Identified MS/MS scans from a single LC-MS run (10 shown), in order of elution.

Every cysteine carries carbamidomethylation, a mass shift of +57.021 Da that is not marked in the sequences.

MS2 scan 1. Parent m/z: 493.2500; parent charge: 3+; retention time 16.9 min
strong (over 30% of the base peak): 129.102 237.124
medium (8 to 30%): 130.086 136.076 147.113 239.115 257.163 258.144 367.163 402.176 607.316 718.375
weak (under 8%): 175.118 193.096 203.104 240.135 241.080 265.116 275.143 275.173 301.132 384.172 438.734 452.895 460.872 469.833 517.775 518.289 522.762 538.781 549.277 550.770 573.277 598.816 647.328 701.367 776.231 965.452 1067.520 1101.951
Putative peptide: TYHTEKAEDKQK
Assignment confidence: probable
Other possibilities: none in contention
PTMs: none
Elemental formula: C63H100N18O23
Calculated monoisotopic mass: 1476.7209 Da
Mass error: +4.9 ppm
Explained intensity: 72%
Bonds covered: 7 of 11
Protein: Transmembrane 9 superfamily member 2 (Tm9sf2, Q66HG5)
Assigned peaks: 129.102: y1-H2O, 130.086: y1-NH3, 136.076: imm Y, 147.113: y1, 237.124: a2, 239.115: internal-HT, 258.144: y2-NH3, 265.116: b2, 275.173: y2, 384.172: b3-H2O, 402.176: b3, 518.289: y4, 538.781: y9^2+, 607.316: y10^2+, 647.328: y5, 718.375: y6

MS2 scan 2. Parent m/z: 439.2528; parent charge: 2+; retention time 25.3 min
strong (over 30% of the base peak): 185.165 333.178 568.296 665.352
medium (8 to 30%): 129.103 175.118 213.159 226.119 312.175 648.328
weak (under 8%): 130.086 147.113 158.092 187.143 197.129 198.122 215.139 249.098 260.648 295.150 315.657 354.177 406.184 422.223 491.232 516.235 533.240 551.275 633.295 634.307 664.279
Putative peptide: VLPQQHR
Assignment confidence: probable
Other possibilities: none in contention
PTMs: none
Elemental formula: C38H64N14O10
Calculated monoisotopic mass: 876.4930 Da
Mass error: -2.2 ppm
Explained intensity: 84%
Bonds covered: 4 of 6
Assigned peaks: 158.092: y1-NH3, 175.118: y1, 185.165: a2, 198.122: internal-PQ-CO, 213.159: b2, 226.119: internal-PQ, 295.150: y2-NH3, 312.175: y2, 333.178: y5^2+, 354.177: internal-PQQ, 422.223: y3-H2O, 491.232: internal-PQQH, 551.275: y4-NH3, 568.296: y4, 648.328: y5-NH3, 665.352: y5

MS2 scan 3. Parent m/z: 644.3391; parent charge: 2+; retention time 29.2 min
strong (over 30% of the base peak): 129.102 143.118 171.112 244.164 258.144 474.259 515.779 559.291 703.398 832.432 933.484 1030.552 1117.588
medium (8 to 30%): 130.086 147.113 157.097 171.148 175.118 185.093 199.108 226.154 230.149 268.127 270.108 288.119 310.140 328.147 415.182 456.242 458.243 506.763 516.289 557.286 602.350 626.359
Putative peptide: AVSPTETKPTEK
Assignment confidence: confident
Other possibilities: none in contention
PTMs: none
Elemental formula: C55H94N14O21
Calculated monoisotopic mass: 1286.6718 Da
Mass error: -6.3 ppm
Explained intensity: 82%
Bonds covered: 9 of 11
Protein: Titin (Ttn, A0A8I5ZUN3)
Assigned peaks: 129.102: y1-H2O, 130.086: y1-NH3, 143.118: a2, 147.113: y1, 157.097: internal-SP-CO, 171.112: b2, 185.093: internal-SP, 199.108: internal-PT, 226.154: internal-KP, 230.149: a3, 258.144: b3, 415.182: internal-SPTE, 456.242: b5, 458.243: y8-H2O^2+, 474.259: y4, 506.763: b10^2+, 515.779: y9^2+, 559.291: y10^2+, 602.350: y5, 703.398: y6, 832.432: y7, 933.484: y8, 1030.552: y9, 1117.588: y10

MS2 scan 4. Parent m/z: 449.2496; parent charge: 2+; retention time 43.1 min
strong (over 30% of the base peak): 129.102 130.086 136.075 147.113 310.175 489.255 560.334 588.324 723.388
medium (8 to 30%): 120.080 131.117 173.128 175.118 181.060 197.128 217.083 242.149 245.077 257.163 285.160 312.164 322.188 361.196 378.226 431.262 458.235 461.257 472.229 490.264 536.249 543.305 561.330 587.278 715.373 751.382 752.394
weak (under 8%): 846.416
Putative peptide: RGFQVYK
Assignment confidence: confident
Other possibilities: none in contention
PTMs: none
Elemental formula: C42H64N12O10
Calculated monoisotopic mass: 896.4868 Da
Mass error: -2.4 ppm
Explained intensity: 56%
Bonds covered: 4 of 6
Assigned peaks: 120.080: imm F, 129.102: y1-H2O, 130.086: y1-NH3, 136.075: imm Y, 147.113: y1, 310.175: y2, 361.196: b3, 461.257: a4, 472.229: b4-NH3, 489.255: b4, 588.324: b5, 723.388: a6, 751.382: b6

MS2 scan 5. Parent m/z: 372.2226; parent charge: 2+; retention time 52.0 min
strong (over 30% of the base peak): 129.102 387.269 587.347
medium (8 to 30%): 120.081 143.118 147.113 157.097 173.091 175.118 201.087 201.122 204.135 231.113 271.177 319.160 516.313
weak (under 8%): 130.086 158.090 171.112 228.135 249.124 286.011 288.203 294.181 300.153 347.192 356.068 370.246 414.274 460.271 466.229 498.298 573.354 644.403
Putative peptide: GVAEVLR
Assignment confidence: confident
Other possibilities: none in contention
PTMs: none
Elemental formula: C32H58N10O10
Calculated monoisotopic mass: 742.4337 Da
Mass error: -4.2 ppm
Explained intensity: 77%
Bonds covered: 5 of 6
Protein: Choline transporter-like protein 2 (Slc44a2, B4F795)
Assigned peaks: 129.102: a2, 143.118: internal-VA-CO, 157.097: b2, 158.090: y1-NH3, 171.112: internal-VA, 173.091: internal-AE-CO, 175.118: y1, 201.087: internal-AE, 228.135: b3, 271.177: y2-NH3, 288.203: y2, 294.181: y5^2+, 300.153: internal-VAE, 370.246: y3-NH3, 387.269: y3, 498.298: y4-H2O, 516.313: y4, 587.347: y5

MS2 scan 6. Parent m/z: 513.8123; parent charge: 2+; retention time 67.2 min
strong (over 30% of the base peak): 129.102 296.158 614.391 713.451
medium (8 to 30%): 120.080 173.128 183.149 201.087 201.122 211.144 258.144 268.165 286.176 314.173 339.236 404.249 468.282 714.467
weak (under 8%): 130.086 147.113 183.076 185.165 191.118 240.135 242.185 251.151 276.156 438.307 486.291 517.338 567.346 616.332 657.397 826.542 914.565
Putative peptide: [+42.0106]-ASIVPLKEK
Assignment confidence: confident
Other possibilities: none in contention
PTMs: acetylation on the N-terminus
Elemental formula: C47H83N11O14
Calculated monoisotopic mass: 1025.6121 Da
Mass error: -2.0 ppm
Explained intensity: 82%
Bonds covered: 7 of 8
Assigned peaks: 129.102: y1-H2O, 130.086: y1-NH3, 147.113: y1, 173.128: internal-SI-CO, 183.076: b2-H2O, 183.149: internal-PL-CO, 201.087: b2, 201.122: internal-SI, 211.144: internal-PL, 242.185: internal-LK, 258.144: y2-H2O, 276.156: y2, 286.176: a3, 296.158: b3-H2O, 314.173: b3, 404.249: y3, 438.307: internal-VPLK, 468.282: internal-PLKE, 517.338: y4, 614.391: y5, 713.451: y6, 826.542: y7

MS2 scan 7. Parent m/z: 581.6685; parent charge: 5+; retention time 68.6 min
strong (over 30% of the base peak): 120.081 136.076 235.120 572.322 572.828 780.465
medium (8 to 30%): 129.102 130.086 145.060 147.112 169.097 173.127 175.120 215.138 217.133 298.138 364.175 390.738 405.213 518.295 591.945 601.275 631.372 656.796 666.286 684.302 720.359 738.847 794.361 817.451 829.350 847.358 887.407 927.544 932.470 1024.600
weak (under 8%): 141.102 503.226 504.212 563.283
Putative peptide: QATYGYYLGNPAEFQDSSDHHTFKK
Assignment confidence: probable
Other possibilities: none in contention
PTMs: none
Elemental formula: C131H182N34O42
Calculated monoisotopic mass: 2903.3151 Da
Mass error: -3.1 ppm
Explained intensity: 44%
Bonds covered: 6 of 24
Protein: Reticulocalbin-1 (Rcn1, D3ZUB0)
Assigned peaks: 120.081: imm F, 129.102: y1-H2O, 130.086: y1-NH3, 136.076: imm Y, 147.112: y1, 298.138: internal-PAE, 503.226: b5-H2O, 504.212: b5-NH3, 591.945: y15^3+, 601.275: y10^2+, 656.796: y11-NH3^2+, 666.286: b6-H2O, 684.302: b6, 738.847: y12^2+, 794.361: y13-H2O^2+, 829.350: b7-H2O, 847.358: b7, 887.407: y15^2+

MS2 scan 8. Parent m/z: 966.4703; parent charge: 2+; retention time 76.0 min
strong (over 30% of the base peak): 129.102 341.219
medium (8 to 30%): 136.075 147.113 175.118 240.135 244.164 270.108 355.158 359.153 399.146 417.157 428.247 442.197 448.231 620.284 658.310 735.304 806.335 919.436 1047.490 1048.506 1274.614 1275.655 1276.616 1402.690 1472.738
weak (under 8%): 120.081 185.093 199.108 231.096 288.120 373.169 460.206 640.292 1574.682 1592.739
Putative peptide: EKDSPTPETFQMLSPPK
Assignment confidence: probable
Other possibilities: none in contention
PTMs: none
Elemental formula: C85H134N20O29S
Calculated monoisotopic mass: 1930.9346 Da
Mass error: -4.4 ppm
Explained intensity: 55%
Bonds covered: 7 of 16
Assigned peaks: 120.081: imm F, 129.102: y1-H2O, 147.113: y1, 185.093: internal-SP, 199.108: internal-PT, 231.096: internal-ET, 240.135: b2-H2O, 244.164: y2, 341.219: y3, 355.158: b3-H2O, 373.169: b3, 428.247: y4, 442.197: b4-H2O, 460.206: b4, 640.292: b6-H2O, 658.310: b6, 1472.738: y13, 1574.682: b14-NH3

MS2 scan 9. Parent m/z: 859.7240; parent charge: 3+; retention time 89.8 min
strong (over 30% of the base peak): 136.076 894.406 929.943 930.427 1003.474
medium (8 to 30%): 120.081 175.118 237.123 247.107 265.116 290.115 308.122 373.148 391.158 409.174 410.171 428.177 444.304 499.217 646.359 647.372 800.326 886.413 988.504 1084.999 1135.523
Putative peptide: GSYTYFAPSNEAWDNLDSDIRR
Assignment confidence: probable
Other possibilities: none in contention
PTMs: none
Elemental formula: C113H161N31O39
Calculated monoisotopic mass: 2576.1568 Da
Mass error: -2.6 ppm
Explained intensity: 88%
Bonds covered: 9 of 21
Assigned peaks: 120.081: imm F, 136.076: imm Y, 175.118: y1, 237.123: internal-YT-CO, 247.107: internal-YT-H2O, 265.116: internal-YT, 290.115: b3-H2O, 308.122: b3, 373.148: internal-AWD, 391.158: b4-H2O, 409.174: b4, 410.171: internal-YTY-H2O, 428.177: internal-YTY, 444.304: y3, 646.359: y5, 894.406: y15^2+, 929.943: y16^2+, 988.504: y8, 1003.474: y17^2+, 1084.999: y18^2+, 1135.523: y19^2+

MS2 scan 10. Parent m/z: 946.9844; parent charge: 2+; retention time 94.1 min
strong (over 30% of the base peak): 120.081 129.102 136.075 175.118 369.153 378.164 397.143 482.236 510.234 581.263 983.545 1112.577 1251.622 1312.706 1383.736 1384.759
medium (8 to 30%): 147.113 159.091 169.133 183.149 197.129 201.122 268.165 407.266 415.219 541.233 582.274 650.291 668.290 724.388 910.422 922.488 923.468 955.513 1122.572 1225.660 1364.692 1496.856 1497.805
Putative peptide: GSDHLASLEPGELAELVR
Assignment confidence: probable
Other possibilities: none in contention
PTMs: none
Elemental formula: C81H133N23O29
Calculated monoisotopic mass: 1891.9640 Da
Mass error: -5.1 ppm
Explained intensity: 50%
Bonds covered: 7 of 17
Assigned peaks: 175.118: y1, 201.122: internal-SL, 397.143: b4, 482.236: a5, 510.234: b5, 581.263: b6, 650.291: b7-H2O, 668.290: b7, 910.422: b9, 983.545: y9, 1112.577: y10, 1225.660: y11, 1312.706: y12, 1383.736: y13

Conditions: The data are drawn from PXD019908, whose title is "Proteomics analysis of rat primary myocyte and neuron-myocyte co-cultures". Sample: Rattus norvegicus. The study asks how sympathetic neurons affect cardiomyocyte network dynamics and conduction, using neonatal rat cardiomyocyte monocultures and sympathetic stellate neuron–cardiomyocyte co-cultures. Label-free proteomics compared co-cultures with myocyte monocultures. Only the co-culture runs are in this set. The proteins underwent trypsin digestion. Instrument used: Q Exactive.